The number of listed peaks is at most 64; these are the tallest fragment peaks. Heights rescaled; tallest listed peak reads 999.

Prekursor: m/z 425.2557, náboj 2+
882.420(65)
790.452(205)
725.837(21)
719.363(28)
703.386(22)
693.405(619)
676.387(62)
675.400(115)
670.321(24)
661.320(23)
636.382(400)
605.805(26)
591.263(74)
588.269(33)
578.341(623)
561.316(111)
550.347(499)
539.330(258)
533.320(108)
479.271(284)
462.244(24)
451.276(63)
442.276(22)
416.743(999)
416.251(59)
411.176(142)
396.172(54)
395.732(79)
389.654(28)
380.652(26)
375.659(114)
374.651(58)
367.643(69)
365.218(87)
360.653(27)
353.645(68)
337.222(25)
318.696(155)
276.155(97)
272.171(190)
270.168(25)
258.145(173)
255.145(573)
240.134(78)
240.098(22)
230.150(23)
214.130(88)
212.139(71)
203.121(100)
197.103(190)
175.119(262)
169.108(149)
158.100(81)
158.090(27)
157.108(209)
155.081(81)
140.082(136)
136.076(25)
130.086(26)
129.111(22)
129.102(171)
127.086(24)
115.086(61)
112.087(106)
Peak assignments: {"y1 +R": 175.119, "y2 +P": 272.171, "y4 +AV": 442.276, "y5 +P": 539.330, "y5^2": 270.168, "y6 +P": 636.382, "y6^2": 318.696, "y7 +G": 693.405, "b2 +RG": 214.130, "b5 +PPA": 479.271, "b6 +V": 578.341, "b7 +P": 675.400, "y1-H2O": 157.108, "y1-NH3": 158.090, "y2-NH3": 255.145, "b2-NH3": 197.103, "b5-NH3": 462.244, "b6-NH3": 561.316, "a5": 451.276, "a6": 550.347, "prec-H2O^2": 416.251, "prec-NH3^2": 416.743, "internal GP-CO": 127.086, "internal GP": 155.081, "internal PPAV": 365.218, "R-NH3 immonium": 112.087}
Peptide call: RGPPAVPR
Match confidence: almost certain, 99%
Could also be: -
Mods: none
Calculated mass: 848.4981 Da
Mass error: -1.4 ppm
Explained intensity: 70%
Protein match: Vacuolar protein sorting-associated protein 37D (VPS37D, Q86XT2)
Position in protein: 205-212
Taxon: Homo sapiens
Neutral mass: 848.497 Da
Residues whose order the peaks leave open: none

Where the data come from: Sample from Homo sapiens. Fragmentation method: HCD.